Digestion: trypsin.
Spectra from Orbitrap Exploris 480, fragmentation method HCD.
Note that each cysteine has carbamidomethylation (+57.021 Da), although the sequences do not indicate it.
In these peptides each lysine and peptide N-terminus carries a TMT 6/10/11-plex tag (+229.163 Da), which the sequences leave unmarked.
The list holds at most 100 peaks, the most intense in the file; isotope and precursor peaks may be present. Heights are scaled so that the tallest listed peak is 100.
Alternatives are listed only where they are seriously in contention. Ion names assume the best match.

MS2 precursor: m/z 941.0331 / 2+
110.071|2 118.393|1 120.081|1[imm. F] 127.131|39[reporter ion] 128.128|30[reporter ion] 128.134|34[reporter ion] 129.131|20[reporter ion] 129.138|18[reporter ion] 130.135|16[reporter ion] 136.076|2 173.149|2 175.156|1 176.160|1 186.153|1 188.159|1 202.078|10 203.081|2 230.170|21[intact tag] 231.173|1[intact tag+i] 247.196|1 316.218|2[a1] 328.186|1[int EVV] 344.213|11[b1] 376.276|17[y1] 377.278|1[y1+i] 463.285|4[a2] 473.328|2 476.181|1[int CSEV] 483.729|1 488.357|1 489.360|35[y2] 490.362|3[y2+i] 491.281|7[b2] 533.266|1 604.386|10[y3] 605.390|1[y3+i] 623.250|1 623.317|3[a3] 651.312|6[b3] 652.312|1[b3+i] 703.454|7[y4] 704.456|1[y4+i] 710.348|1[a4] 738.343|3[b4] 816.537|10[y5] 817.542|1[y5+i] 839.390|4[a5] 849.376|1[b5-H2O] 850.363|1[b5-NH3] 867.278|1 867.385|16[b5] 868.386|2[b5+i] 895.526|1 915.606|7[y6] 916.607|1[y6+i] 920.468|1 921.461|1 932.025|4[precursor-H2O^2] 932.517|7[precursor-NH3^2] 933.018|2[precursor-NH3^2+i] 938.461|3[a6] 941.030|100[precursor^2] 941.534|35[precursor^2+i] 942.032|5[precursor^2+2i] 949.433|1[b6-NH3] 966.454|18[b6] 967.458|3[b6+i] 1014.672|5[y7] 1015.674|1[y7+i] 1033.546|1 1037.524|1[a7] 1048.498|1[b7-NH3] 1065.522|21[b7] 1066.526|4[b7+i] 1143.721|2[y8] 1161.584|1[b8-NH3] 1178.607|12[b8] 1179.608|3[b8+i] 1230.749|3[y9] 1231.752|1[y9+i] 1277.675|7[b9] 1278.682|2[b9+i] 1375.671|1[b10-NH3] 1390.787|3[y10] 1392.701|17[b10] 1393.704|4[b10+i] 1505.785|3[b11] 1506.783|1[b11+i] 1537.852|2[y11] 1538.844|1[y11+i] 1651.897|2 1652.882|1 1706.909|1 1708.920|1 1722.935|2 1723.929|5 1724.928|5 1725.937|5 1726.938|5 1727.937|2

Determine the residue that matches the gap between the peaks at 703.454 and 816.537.
They sit 113.083 apart, and that matches leucine or isoleucine (L/I) (residue mass 113.084).

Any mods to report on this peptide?
Nope.

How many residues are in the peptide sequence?
12 residues in total.

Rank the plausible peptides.
NFCSEVVLVDIK, probability 0.99

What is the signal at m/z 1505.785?
Peak m/z 1505.785 -> b11: the first 11 residues (NFCSEVVLVDI), charge 1+.

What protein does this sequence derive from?
Malate dehydrogenase (EG352_09885, A0A1Z3W3L9, Chryseobacterium indologenes), residues 23 to 34 (shared; other genes: 3).